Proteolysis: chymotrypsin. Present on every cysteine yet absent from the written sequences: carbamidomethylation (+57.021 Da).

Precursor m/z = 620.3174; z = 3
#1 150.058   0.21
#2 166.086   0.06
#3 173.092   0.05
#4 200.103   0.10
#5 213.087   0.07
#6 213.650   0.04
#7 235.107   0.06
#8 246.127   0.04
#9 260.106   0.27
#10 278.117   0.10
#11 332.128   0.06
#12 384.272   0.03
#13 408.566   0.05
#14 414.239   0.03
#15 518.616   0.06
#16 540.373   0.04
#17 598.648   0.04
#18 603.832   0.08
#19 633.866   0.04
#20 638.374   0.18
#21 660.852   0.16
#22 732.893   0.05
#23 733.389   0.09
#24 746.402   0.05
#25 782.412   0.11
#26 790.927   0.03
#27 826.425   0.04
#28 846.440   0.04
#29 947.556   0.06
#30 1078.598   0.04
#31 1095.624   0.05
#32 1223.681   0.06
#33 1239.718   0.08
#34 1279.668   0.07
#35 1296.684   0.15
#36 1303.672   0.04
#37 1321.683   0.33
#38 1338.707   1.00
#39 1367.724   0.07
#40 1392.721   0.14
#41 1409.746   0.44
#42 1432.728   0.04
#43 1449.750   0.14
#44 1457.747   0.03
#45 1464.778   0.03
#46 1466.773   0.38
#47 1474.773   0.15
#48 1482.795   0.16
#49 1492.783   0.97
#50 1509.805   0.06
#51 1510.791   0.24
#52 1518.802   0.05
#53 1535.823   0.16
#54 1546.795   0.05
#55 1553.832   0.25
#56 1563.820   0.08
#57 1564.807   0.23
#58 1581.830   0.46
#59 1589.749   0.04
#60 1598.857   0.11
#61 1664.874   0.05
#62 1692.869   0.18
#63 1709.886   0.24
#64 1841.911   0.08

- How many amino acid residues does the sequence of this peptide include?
  A total of 16 residues.

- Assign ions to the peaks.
  150.058 -> y1+ +M, 278.117 -> y2+ +Q, 1589.749 -> y14+, 213.650 -> b3++ +RLR, 638.374 -> b5+ +PD, 1095.624 -> b9+, 1223.681 -> b10+ +Q, 1338.707 -> b11+ +D, 1409.746 -> b12+ +A, 1510.791 -> b13+ +T, 1581.830 -> b14+ +A, 1709.886 -> b15+ +Q, 260.106 -> y2-H2O+, 332.128 -> y3-NH3+, 947.556 -> b8-NH3+, 1078.598 -> b9-NH3+, 603.832 -> b10-NH3++, 1321.683 -> b11-NH3+, 660.852 -> b11-H2O++, 1392.721 -> b12-NH3+, 1492.783 -> b13-H2O+, 1563.820 -> b14-H2O+, 1564.807 -> b14-NH3+, 782.412 -> b14-H2O++, 1692.869 -> b15-NH3+, 846.440 -> b15-H2O++, 1482.795 -> a13+, 1553.832 -> a14+, 173.092 -> int. AT, 200.103 -> int. AQ, 213.087 -> int. PD

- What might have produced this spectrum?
  RLRPDRVAMQDATAQM (99%)